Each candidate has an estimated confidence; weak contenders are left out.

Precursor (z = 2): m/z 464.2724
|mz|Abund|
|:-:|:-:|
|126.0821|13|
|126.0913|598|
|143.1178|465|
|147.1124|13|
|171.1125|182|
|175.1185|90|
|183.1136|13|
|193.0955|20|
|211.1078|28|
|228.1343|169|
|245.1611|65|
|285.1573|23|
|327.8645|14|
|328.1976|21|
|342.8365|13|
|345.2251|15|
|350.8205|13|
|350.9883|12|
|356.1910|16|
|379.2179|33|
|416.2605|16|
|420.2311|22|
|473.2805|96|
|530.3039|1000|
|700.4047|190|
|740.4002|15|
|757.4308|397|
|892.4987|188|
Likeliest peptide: unassigned
Measured neutral mass: 926.530 Da

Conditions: The sample was sourced from Danio rerio. Digestion: trypsin. Analysis was carried out on Q Exactive. Where isotope peaks gave a fragment's charge, it was converted to its singly charged m/z.